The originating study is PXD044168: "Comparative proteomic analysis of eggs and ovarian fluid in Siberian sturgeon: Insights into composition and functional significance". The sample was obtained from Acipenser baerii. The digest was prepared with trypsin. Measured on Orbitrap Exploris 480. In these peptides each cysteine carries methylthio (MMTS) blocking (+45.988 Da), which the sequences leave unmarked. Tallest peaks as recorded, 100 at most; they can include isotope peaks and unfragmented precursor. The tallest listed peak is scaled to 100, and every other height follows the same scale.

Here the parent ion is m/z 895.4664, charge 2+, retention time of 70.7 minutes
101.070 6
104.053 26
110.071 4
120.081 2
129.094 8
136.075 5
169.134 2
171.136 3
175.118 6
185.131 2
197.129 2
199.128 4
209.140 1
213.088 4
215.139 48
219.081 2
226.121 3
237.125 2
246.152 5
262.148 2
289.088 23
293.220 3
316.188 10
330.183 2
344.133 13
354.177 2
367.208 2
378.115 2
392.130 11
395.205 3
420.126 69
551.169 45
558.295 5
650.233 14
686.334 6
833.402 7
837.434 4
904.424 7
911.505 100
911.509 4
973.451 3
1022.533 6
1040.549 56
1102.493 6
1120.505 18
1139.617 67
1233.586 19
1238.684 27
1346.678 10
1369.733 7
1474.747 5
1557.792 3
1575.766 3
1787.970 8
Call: GSLHYQFASELLQTPV, probability 90%
Modifications: none | Theoretical neutral mass: 1788.9046 Da | Precursor mass error: +7.6 ppm | Matched intensity: 24% | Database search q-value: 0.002 | Measured neutral mass: 1788.918 Da | Order not fixed by the main ion series: G1-H4, Y5-Q6, S9-E10, P15-V16
Annotated peaks:
m/z 101.07: immonium Q
m/z 110.07: immonium H
m/z 120.08: immonium F
m/z 136.08: immonium Y
m/z 197.13: y2-H2O
m/z 215.14: y2
m/z 316.19: y3
m/z 367.21: a4
m/z 395.21: b4
m/z 686.33: b6
m/z 833.40: b7
m/z 904.42: b8
m/z 973.45: b9-H2O
m/z 1102.49: b10-H2O
m/z 1120.51: b10
m/z 1233.59: b11
m/z 1346.68: b12
m/z 1474.75: b13
m/z 1557.79: b14-H2O
m/z 1575.77: b14